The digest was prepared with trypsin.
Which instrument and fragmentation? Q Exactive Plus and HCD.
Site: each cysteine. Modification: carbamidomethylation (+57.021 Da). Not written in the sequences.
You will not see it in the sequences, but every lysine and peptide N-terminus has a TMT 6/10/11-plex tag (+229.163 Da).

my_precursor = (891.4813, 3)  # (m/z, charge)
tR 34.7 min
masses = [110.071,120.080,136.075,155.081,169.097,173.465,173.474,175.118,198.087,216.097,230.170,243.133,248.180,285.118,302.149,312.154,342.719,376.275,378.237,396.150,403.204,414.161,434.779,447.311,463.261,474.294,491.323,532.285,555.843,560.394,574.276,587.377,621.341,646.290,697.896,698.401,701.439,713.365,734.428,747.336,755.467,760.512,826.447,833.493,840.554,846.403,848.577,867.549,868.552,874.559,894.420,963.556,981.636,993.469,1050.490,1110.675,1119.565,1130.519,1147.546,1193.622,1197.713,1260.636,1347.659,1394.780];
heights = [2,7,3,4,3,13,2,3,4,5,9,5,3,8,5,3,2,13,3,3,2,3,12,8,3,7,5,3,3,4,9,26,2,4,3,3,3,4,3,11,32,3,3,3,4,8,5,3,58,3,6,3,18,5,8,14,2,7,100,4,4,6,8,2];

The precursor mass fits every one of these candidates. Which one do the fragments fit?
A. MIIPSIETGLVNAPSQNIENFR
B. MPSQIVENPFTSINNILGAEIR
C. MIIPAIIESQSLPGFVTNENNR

Choice C (MIIPAIIESQSLPGFVTNENNR). Number of matched b and y ions: 3 for A, 1 for B and 18 for C.

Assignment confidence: high
Annotation:
120.080	F immonium
155.081	int(PG)
169.097	int(PA)
175.118	y1
198.087	int(SQ-H2O)
216.097	int(SQ)
230.170	cleaved tag
243.133	int(IE)
302.149	int(PGF)
403.204	y3
474.294	b2
574.276	y10++
587.377	b3
646.290	y5
747.336	y6
755.467	b5
840.554	a6
846.403	y7
868.552	b6
894.420	y16-NH3++
981.636	b7
993.469	y8
1050.490	y9
1110.675	b8
1130.519	y10-NH3
1147.546	y10
1197.713	b9
1260.636	y11
1347.659	y12
1394.780	b11-H2O